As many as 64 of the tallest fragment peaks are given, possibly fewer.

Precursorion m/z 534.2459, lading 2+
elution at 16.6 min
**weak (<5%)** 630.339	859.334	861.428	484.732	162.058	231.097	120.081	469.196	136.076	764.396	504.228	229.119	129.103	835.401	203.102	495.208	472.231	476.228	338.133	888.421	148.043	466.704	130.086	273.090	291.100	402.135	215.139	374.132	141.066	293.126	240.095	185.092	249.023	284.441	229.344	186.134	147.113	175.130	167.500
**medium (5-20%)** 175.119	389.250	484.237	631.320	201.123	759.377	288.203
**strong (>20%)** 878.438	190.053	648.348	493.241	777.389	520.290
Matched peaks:
a1	162.058
y1	175.119
b1	190.053
internal TE-CO	203.102
internal TL	215.139
internal TE	231.097
b2-H2O	273.090
y2	288.203
b2	291.100
y3	389.250
b3-H2O	402.135
y4	520.290
y5-H2O	630.339
y5-NH3	631.320
y5	648.348
y6-H2O	759.377
y6	777.389
y7	878.438
Possible peptides:
* (+42.01)-M(+15.99)TEQMTLR, probability 99%
Formula: C42H74N12O16S2
Calculated mass: 1066.4787 Da
Mass error: -1.4 ppm
Share of listed intensity explained: 71%
Protein: Small ribosomal subunit protein RACK1 (RACK1, P63244)
Species: Homo sapiens

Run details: The sample analysed here came from Homo sapiens. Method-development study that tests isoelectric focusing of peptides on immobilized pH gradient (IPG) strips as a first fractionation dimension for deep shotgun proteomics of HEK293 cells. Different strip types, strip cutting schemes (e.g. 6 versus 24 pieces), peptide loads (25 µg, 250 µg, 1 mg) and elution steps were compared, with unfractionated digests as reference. The sample: run type: fraction series; strain: HEK293; material: cells; fraction: 04. Proteins were subjected to digestion with trypsin. The peptide ions were fragmented by HCD.